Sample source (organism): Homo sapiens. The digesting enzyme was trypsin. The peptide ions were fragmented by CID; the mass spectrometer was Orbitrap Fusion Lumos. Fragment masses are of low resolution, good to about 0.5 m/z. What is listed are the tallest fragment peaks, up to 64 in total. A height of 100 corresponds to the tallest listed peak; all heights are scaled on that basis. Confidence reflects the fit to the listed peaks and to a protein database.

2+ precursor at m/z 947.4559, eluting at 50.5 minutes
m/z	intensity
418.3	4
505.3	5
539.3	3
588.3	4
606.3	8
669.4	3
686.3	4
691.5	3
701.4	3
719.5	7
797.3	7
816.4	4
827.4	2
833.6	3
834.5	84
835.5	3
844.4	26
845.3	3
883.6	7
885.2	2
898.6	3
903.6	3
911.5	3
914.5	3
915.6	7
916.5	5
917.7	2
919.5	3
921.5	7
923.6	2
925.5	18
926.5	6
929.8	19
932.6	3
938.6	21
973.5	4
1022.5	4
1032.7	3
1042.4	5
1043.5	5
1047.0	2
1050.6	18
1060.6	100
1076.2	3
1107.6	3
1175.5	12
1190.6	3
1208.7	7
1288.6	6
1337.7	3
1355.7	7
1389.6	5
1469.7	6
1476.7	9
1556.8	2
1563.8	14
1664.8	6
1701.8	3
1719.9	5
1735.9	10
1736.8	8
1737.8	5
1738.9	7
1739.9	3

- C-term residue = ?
  R, that is, arginine.

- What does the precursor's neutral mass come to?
  Evaluating 2 × (m/z − 1.00728) gives 1892.897 Da.

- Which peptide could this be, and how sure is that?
  1) (tmt)-TSSTLDSEGTFNSYR (prob. 99%)

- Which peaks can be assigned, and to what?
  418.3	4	b(2)
505.3	5	b(3)
539.3	3	y(4)
588.3	4	?
606.3	8	b(4)
669.4	3	y(5)-NH3
686.3	4	y(5)
691.5	3	a(5)
701.4	3	b(5)-H2O
719.5	7	b(5)
797.3	7	?
816.4	4	b(6)-H2O
827.4	2	y(7)-NH3
833.6	3	?
834.5	84	b(6)
835.5	3	b(6) M+1
844.4	26	y(7)
845.3	3	y(7) M+1
883.6	7	?
885.2	2	?
898.6	3	?
903.6	3	b(7)-H2O
911.5	3	?
914.5	3	?
915.6	7	?
916.5	5	?
917.7	2	?
919.5	3	?
921.5	7	b(7)
923.6	2	?
925.5	18	?
926.5	6	?
929.8	19	?
932.6	3	?
938.6	21	precursor-H2O++
973.5	4	y(8)
1022.5	4	a(8)
1032.7	3	?
1042.4	5	y(9)-H2O
1043.5	5	?
1047.0	2	?
1050.6	18	b(8)
1060.6	100	y(9)
1076.2	3	?
1107.6	3	b(9)
1175.5	12	y(10)
1190.6	3	b(10)-H2O
1208.7	7	b(10)
1288.6	6	y(11)
1337.7	3	b(11)-H2O
1355.7	7	b(11)
1389.6	5	y(12)
1469.7	6	b(12)
1476.7	9	y(13)
1556.8	2	b(13)
1563.8	14	y(14)
1664.8	6	?
1701.8	3	b(14)-H2O
1719.9	5	b(14)
1735.9	10	?
1736.8	8	?
1737.8	5	?
1738.9	7	?
1739.9	3	?

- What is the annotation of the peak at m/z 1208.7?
  The peak at m/z 1208.7 is b(10): the first 10 residues (TSSTLDSEGT), charge 1+.

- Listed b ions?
  b2, b3, b4, b5, b6, b7, b8, b9, b10, b11, b12, b13 and b14.